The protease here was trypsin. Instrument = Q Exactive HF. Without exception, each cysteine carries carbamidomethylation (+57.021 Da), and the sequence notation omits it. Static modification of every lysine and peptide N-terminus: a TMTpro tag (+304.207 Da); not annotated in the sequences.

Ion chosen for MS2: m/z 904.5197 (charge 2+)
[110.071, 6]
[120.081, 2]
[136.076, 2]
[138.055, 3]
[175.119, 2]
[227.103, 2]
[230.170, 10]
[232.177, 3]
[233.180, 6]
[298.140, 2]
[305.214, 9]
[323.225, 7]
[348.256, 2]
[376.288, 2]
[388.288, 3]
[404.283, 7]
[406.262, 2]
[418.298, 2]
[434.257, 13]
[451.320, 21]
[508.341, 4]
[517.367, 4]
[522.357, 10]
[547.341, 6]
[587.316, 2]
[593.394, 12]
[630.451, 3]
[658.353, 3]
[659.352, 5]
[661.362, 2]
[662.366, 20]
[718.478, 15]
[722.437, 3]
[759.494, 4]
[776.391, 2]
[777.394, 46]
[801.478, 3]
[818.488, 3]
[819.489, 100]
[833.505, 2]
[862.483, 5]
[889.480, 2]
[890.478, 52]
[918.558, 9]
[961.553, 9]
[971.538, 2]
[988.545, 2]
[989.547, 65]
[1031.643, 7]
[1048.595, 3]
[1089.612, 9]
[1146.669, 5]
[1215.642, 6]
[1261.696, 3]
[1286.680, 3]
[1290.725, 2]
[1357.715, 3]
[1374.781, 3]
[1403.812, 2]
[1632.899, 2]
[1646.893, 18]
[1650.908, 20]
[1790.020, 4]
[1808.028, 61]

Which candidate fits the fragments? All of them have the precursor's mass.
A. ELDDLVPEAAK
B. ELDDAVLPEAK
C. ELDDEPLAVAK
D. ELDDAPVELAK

Pick A, ELDDLVPEAAK. Per candidate, the matched b and y ions number 19 for A, 12 for B, 12 for C and 12 for D.

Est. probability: 0.99
Fragment matches: [(819.489, "y5"), (989.547, "b6"), (1808.028, "parent"), (890.478, "b5"), (777.394, "b4"), (451.320, "y1"), (662.366, "b3"), (434.257, "b1"), (593.394, "y3"), (522.357, "y2"), (918.558, "y6"), (305.214, "tag ion"), (961.553, "a6"), (1031.643, "y7"), (547.341, "b2"), (1215.642, "b8"), (862.483, "a5"), (1146.669, "y8"), (1286.680, "b9"), (722.437, "y4"), (801.478, "y5-H2O"), (1357.715, "b10"), (1261.696, "y9"), (1374.781, "y10"), (406.262, "a1"), (971.538, "b6-H2O"), (298.140, "int. PEA"), (227.103, "int. PE")]